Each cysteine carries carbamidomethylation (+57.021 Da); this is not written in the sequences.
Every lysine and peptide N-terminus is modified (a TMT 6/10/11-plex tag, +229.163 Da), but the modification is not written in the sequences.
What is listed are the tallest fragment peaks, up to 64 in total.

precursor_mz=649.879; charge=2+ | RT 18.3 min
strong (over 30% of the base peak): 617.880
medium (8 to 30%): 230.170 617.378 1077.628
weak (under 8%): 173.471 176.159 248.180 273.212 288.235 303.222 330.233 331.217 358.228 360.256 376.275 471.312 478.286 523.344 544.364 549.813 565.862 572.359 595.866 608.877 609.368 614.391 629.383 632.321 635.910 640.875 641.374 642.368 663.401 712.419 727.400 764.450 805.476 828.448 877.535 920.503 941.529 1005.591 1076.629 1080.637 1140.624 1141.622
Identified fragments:
230.170 → whole tag
330.233 → a1
358.228 → b1
376.275 → y1
471.312 → b2
523.344 → y2
544.364 → a3
572.359 → b3
617.880 → precursor-CH4SO(2+)
629.383 → b4
640.875 → precursor-H2O(2+)
641.374 → precursor-H2O(2+) isotope
663.401 → y4-CH4SO
712.419 → b5-CH4SO
727.400 → y4
764.450 → y5-CH4SO
828.448 → y5
877.535 → y6-CH4SO
941.529 → y6
Top hit: QLTGM(+15.99)FK [0.90]
Chemical formula: C53[13C]8H101N11[15N]2O15S
Theoretical neutral mass: 1297.7470 Da
Cleavages seen: 6 of 6
From protein: Allergen Asp f 4 (CTHT_0055620, G0SC22)
Protein positions: 160-166
Organism: Chaetomium thermophilum
Observed mass: 1297.743 Da
Residues whose order the peaks leave open: none

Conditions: Organism: Thermochaetoides thermophila. Conditions of this sample: strain: CGMCC 3.17990; material: mycelium; medium: CCM medium; time: 3 days growth; temperature: 30, 50 and 55 °C mixed in one TMT set; fraction: 3. The proteins were cleaved with trypsin. Which instrument and fragmentation? Q Exactive Plus and HCD.